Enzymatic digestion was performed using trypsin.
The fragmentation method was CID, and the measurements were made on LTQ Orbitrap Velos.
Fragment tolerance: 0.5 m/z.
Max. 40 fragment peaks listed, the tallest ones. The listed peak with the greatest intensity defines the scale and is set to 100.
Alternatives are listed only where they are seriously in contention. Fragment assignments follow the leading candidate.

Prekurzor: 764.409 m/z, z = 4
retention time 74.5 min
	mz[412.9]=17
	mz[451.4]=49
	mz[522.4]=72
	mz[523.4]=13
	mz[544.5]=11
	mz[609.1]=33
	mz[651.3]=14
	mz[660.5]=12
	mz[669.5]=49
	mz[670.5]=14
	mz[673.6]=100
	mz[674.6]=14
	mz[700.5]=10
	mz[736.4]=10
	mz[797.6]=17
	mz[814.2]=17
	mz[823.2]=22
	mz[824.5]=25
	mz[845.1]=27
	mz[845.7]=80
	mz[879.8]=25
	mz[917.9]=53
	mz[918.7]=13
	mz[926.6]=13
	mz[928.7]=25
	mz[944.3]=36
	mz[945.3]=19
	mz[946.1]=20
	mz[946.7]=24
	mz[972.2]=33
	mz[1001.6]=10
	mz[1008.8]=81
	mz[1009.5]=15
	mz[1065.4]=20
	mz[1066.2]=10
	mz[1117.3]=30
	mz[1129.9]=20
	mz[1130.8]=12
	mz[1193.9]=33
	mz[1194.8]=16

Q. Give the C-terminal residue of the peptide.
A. K (lysine).

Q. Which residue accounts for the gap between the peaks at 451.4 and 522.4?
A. gap=71.0; residue=alanine (A); residue mass=71.0

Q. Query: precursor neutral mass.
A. First m/z − 1.00728, then × 4: 3053.607 Da.

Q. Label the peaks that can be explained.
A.
| m/z | ion |
|---|---|
| 451.4 | y1 +K(+304.21) |
| 522.4 | y2 +A |
| 669.5 | y3 +F |
| 797.6 | y4 +Q |
| 926.6 | y5 +E |
| 544.5 | b7++ |
| 609.1 | b8++ +E |
| 673.6 | b9++ +E |
| 823.2 | b12++ +PSD |
| 879.8 | b13++ +L |
| 944.3 | b14++ +E |
| 1008.8 | b15++ +E |
| 1065.4 | b16++ +L |
| 1129.9 | b17++ +E |
| 1193.9 | b18++ +Q |
| 814.2 | b12-H2O++ |
| 946.7 | a6 |
| 523.4 | y2 iso1 |
| 670.5 | y3 iso1 |

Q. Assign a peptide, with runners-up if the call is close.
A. (+304.21)-RIDTPSLEEPSDLEELEQFAK(+304.21), 0.99

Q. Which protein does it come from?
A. POU domain, class 2, transcription factor 1 (Pou2f1, P31503, Rattus norvegicus), residues 160 to 180.

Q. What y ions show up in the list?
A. y1, y2, y3, y4 and y5.

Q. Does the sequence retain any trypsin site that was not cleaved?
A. 1 in total, after R1.

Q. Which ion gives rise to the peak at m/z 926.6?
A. Peak m/z 926.6 -> y5: the last 5 residues (EQFAK), charge 1+.